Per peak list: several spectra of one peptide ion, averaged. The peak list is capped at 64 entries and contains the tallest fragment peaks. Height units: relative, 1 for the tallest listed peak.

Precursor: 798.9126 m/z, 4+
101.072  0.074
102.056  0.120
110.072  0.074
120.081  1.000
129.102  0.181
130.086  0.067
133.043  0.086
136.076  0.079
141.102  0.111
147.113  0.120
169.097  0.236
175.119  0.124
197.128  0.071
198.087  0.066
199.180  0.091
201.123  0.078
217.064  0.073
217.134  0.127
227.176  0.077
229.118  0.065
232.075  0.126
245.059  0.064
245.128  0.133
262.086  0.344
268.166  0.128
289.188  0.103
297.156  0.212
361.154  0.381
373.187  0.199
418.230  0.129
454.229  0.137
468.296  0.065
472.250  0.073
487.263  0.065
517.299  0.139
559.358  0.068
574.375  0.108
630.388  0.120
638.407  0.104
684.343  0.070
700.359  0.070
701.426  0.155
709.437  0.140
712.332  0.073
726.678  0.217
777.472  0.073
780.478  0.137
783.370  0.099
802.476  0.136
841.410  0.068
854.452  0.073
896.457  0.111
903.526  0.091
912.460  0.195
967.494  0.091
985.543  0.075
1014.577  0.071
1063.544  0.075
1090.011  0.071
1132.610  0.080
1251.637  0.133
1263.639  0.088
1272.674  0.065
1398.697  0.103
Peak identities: 147.113 is y1, 468.296 is y4, 638.407 is y6, 709.437 is y7, 780.478 is y8, 1014.577 is y10, 1272.674 is y12, 912.460 is y25 3+, 262.086 is b2, 361.154 is b3, 1090.011 is b19 2+, 129.102 is y1-H2O, 130.086 is y1-NH3, 198.087 is b2-CH4SO, 245.059 is b2-NH3, 297.156 is b3-CH4SO, 854.452 is b8-CH4SO, 487.263 is int PFQ(deam)L, 102.056 is Imm-E, 110.072 is Imm-H, 120.081 is Imm-F
Top candidate: M(ox)NVPFQ(deam)LADSALDKLFLEESFAAGLHALK
Conf.: moderate
Close rivals: M(ox)N(deam)VPFQLADSALDKLFLEESFAAGLHALK [very low]
The fragments leave the site open.
Protein match: Phosphoserine aminotransferase (serC, P23721)

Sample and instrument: Taxon: Escherichia coli. Fragmentation type: HCD.